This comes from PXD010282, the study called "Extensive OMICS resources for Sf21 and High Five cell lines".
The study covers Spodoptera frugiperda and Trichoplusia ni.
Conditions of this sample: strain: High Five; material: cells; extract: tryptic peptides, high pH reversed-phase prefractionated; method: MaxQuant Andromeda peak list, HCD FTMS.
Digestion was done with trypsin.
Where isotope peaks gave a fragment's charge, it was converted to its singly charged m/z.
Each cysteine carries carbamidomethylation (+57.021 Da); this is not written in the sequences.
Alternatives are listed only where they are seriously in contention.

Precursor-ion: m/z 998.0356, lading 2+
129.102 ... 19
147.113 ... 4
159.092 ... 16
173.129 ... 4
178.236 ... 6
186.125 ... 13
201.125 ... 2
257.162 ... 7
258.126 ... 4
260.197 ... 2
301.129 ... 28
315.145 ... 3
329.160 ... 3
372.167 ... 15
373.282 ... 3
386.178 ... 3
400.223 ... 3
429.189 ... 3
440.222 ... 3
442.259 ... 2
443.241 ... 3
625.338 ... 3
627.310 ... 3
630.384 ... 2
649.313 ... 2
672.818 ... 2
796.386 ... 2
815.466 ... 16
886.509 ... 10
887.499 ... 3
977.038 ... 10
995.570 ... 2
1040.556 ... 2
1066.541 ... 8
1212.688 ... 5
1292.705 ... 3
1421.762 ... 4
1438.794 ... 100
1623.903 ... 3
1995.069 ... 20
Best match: (+43.01)-AWAGKPENVLAGQQELIK (probable, 90%)
Modified residues: carbamylation on the N-terminus | Elemental formula: C89H143N25O27 | Calculated mass: 1994.0585 Da | Backbone bonds with an ion: 11 of 17 | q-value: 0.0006 | Observed mass: 1994.057 Da | Order not shown by the fragments: A1-W2, P6-E7, N8-L10, G12-Q13, Q14-E15
Interpreted peaks: {"y1-18": 129.102, "y1": 147.113, "imm(W)": 159.092, "int(GK)": 186.125, "int(AGK)": 257.162, "int(WA)": 258.126, "y2": 260.197, "b2": 301.129, "int(WAG)": 315.145, "b3": 372.167, "y3": 373.282, "b4": 429.189, "int(WAGK)": 443.241, "y5": 630.384, "y7": 815.466, "y8": 886.509, "y11": 1212.688, "y13-17": 1421.762, "y13": 1438.794, "y15": 1623.903, "prec": 1995.069}